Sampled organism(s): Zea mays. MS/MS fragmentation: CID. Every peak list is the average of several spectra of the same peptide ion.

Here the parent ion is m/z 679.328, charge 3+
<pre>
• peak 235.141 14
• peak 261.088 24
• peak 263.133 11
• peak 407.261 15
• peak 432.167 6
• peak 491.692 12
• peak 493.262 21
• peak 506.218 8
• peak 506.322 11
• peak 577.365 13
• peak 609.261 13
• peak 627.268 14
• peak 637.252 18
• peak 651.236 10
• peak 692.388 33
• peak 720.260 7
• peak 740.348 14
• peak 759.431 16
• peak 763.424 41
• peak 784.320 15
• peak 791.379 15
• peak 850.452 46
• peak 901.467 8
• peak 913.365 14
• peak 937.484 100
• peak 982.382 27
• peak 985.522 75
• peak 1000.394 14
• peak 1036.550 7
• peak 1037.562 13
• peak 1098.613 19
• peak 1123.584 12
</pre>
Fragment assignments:
407.26 y(3) +FLK
506.32 y(4) +V
577.37 y(5) +A
692.39 y(6) +D
763.42 y(7) +A
850.45 y(8) +S
937.48 y(9) +S
1036.55 y(10) +V
1123.58 y(11) +S
263.13 b(2) +YV
506.22 b(5) +AGD
637.25 b(6) +M
784.32 b(7) +F
913.37 b(8) +E
1000.39 b(9) +S
982.38 b(9)-18
235.14 a(2)
609.26 a(6)
Best match: YVAGDMFESVSSADAVFLK - 0.99
PTMs: none | Chemical formula: C92H138N20O30S | Matched intensity: 62% | Residues the ladder does not order: Y1-V2, A3-D5, F17-K19